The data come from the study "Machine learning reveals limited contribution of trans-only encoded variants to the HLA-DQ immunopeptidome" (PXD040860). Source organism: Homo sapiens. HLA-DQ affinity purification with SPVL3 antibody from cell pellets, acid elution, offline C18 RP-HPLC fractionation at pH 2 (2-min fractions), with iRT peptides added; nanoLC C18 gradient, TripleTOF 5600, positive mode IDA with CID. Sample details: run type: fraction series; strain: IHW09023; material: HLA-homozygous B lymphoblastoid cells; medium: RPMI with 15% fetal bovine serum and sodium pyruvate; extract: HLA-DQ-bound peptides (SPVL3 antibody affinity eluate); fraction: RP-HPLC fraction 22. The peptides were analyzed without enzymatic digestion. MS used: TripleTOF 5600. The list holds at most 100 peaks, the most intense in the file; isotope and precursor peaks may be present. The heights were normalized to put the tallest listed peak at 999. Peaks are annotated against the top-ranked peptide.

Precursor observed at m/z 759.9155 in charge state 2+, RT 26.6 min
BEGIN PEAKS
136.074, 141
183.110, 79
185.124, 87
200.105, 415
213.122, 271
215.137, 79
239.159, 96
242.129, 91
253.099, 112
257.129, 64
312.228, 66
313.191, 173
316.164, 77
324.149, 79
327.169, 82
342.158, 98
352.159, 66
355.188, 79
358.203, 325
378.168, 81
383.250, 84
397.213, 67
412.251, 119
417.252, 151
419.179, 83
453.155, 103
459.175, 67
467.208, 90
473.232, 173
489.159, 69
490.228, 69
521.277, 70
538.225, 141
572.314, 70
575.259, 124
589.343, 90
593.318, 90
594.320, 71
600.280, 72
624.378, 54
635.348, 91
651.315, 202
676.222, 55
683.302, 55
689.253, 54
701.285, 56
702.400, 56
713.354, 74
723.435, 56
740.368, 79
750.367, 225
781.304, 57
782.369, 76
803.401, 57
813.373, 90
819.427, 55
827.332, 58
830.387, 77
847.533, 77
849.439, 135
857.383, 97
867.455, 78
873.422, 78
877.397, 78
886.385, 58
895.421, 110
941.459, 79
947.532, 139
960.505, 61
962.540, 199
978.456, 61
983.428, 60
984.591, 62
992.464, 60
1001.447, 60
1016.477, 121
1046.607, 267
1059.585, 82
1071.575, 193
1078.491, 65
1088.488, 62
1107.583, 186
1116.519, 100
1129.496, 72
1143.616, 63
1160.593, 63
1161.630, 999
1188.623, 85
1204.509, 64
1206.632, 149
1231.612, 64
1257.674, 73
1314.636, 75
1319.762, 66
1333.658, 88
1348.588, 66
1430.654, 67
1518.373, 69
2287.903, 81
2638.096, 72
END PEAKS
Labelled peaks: 1161.63 [b11], 200.11 [b2], 358.20 [y3], 1046.61 [b10], 1107.58 [y10], 313.19 [b3], 473.23 [y4], 1206.63 [y11], 947.53 [b9], 412.25 [b4], 895.42 [y8], 1188.62 [y11-H2O], 877.40 [y8-H2O], 572.31 [y5], 352.16 [HDV internal], 312.23 [LVV internal], 1319.76 [y12], 1143.62 [b11-H2O]
First choice: AQLVVIAHDVDPIE (firm)
Theoretical neutral mass: 1517.8090 Da
Precursor mass error: +4.9 ppm
Intensity explained: 33%
Bonds covered: 7 of 13
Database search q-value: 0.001
Taxon: Homo sapiens
Residues the ladder does not order: A1-Q2, V5-I6, A7-D9, P12-E14